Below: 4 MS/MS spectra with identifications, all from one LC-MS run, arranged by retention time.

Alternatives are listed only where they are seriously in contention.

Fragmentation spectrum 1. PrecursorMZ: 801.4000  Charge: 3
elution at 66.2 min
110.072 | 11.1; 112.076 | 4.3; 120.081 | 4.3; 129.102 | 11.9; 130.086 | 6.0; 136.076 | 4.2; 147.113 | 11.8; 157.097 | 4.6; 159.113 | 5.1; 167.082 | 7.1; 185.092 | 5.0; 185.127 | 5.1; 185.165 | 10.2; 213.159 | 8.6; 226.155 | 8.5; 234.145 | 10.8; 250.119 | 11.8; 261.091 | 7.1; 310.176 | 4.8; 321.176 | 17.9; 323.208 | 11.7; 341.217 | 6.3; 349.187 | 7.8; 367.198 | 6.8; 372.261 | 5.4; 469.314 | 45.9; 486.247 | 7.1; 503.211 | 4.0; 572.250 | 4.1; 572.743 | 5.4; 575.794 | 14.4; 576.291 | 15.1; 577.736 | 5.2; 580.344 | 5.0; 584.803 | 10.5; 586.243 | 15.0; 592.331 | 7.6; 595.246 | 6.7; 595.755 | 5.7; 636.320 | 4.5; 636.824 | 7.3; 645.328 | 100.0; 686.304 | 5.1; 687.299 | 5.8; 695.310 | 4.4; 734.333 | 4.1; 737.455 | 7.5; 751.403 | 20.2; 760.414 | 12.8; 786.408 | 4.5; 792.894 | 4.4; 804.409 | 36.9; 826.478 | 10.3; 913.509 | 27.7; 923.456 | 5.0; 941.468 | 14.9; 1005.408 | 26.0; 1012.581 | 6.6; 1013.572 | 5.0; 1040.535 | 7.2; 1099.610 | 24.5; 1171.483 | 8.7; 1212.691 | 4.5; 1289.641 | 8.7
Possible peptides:
1. METTHSFGNPSISVSTQQPPKK via the M+1 peak - 90%
Interpreted peaks:
- y1+, 147.113
- y3+, 372.261
- y4+, 469.314
- y7+, 826.478
- y8+, 913.509
- y9+, 1012.581
- y10+, 1099.610
- y11+, 1212.691
- b2+, 261.091
- b9+, 1005.408
- b9++, 503.211
- b11++, 595.246
- b13++, 695.310
- y1-H2O+, 129.102
- y1-NH3+, 130.086
- y5-NH3+, 580.344
- b11-H2O+, 1171.483
- b11-H2O++, 586.243
- b13-H2O++, 686.304
- int PPK, 323.208
- H immonium, 110.072
- F immonium, 120.081

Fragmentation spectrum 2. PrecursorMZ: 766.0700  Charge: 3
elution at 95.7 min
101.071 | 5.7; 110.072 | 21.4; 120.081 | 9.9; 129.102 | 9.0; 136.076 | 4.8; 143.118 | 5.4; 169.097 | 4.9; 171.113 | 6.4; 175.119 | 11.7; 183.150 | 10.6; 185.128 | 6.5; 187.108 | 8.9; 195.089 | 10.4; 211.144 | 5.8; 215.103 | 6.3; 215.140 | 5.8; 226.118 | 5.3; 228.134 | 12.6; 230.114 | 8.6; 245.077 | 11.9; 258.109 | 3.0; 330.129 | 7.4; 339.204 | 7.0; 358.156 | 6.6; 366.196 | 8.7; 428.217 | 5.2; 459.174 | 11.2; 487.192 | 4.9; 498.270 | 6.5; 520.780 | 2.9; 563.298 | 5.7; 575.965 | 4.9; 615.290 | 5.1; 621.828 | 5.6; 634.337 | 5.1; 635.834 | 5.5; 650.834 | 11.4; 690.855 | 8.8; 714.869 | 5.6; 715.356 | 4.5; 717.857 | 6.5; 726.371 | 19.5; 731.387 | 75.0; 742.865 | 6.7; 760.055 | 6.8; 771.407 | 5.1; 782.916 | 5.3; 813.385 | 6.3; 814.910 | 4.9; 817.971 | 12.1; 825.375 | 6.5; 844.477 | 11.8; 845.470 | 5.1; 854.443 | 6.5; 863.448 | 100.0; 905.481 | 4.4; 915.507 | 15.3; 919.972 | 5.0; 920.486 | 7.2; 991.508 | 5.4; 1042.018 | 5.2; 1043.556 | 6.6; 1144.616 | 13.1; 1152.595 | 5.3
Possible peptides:
1. HGYEKPTPIQTQAIPAIMSGR via the M+1 peak - 90%
Interpreted peaks:
- y1+, 175.119
- y5+, 563.298
- y6+, 634.337
- y7+, 731.387
- y7++, 366.196
- y8+, 844.477
- y9+, 915.507
- y10+, 1043.556
- y11+, 1144.616
- b2+, 195.089
- b3+, 358.156
- b4+, 487.192
- b5+, 615.290
- b7+, 813.385
- b12++, 690.855
- b13++, 726.371
- b14++, 782.916
- b13-NH3++, 717.857
- precursor-NH3+++, 760.055
- int PA, 169.097
- int PI-CO, 183.150
- int AI, 185.128
- int PI, 211.144
- int QT, 230.114
- int PIQ, 339.204
- Q immonium, 101.071
- H immonium, 110.072
- Y immonium, 136.076

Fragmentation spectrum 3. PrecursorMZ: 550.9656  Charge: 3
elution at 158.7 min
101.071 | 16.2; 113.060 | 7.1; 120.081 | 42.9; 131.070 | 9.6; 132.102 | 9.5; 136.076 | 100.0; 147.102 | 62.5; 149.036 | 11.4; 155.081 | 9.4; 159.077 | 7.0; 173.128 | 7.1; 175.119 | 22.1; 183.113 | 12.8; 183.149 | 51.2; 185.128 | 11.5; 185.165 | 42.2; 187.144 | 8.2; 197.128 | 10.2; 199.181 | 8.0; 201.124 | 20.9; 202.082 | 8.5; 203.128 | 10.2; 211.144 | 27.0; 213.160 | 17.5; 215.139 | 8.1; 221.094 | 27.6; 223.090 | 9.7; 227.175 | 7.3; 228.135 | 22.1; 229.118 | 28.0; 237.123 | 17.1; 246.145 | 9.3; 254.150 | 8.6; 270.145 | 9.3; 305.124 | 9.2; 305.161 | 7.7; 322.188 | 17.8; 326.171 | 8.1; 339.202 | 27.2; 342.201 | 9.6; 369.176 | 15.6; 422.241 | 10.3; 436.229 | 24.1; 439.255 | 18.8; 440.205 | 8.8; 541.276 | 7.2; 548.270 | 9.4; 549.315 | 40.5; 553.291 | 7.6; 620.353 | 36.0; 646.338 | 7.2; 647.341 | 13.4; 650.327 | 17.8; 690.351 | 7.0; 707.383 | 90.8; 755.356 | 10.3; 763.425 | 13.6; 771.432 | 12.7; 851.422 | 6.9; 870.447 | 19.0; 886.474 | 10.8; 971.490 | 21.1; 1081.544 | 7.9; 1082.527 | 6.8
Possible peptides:
1. IN(+0.98)LPIQTYSALNFR - 99%
Interpreted peaks:
- y1+, 175.119
- y2+, 322.188
- y3+, 436.229
- y4+, 549.315
- y5+, 620.353
- y6+, 707.383
- y7+, 870.447
- y8+, 971.490
- b2+, 229.118
- b3+, 342.201
- b4+, 439.255
- y2-NH3+, 305.161
- y6-NH3+, 690.351
- y9-H2O+, 1081.544
- y9-NH3+, 1082.527
- y9-H2O++, 541.276
- y11-H2O++, 646.338
- a2+, 201.124
- int SA, 159.077
- int LP-CO, 183.149
- int AL, 185.128
- int LP, 211.144
- int LN, 228.135
- int N(+0.98)LP, 326.171
- int PIQ, 339.202
- Q immonium, 101.071
- F immonium, 120.081
- Y immonium, 136.076

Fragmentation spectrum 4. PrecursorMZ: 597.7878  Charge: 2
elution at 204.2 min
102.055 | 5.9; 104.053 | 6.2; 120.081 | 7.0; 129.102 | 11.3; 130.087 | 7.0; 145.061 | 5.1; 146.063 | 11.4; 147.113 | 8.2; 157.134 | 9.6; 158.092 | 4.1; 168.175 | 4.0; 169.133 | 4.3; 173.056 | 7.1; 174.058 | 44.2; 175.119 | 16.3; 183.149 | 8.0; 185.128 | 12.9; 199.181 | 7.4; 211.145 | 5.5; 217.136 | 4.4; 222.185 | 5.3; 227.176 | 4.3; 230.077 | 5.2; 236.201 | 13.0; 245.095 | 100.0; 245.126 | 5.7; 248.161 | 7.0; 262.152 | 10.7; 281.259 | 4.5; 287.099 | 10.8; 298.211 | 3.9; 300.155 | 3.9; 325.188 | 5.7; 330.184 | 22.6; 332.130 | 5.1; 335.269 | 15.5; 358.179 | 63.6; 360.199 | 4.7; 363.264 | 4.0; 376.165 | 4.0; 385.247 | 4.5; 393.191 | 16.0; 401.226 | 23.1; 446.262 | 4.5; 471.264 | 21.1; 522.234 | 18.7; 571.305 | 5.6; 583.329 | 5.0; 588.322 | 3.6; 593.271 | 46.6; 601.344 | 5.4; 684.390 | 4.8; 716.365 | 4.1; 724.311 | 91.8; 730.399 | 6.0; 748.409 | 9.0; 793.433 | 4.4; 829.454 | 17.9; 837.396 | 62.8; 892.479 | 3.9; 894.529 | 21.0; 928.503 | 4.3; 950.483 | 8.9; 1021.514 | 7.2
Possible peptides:
1. (+42.01)-MALLMAEMSR - 99%
Interpreted peaks:
- y1+, 175.119
- y2+, 262.152
- y3+, 393.191
- y4+, 522.234
- y5+, 593.271
- y6+, 724.311
- y7+, 837.396
- y8+, 950.483
- y9+, 1021.514
- b1+, 174.058
- b2+, 245.095
- b3+, 358.179
- b4+, 471.264
- y1-NH3+, 158.092
- y2-NH3+, 245.126
- y3-NH3+, 376.165
- a1+, 146.063
- a3+, 330.184
- int AL-CO, 157.134
- int AL, 185.128
- int LL-CO, 199.181
- int LL, 227.176
- int ALL, 298.211
- int MAE, 332.130
- E immonium, 102.055
- M immonium, 104.053

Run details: Sampled organism(s): Homo sapiens. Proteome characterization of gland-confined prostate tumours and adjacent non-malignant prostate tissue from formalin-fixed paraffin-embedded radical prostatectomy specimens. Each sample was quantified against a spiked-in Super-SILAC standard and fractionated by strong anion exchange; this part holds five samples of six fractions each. Proteins were proteolysed with trypsin. MS/MS fragmentation: HCD.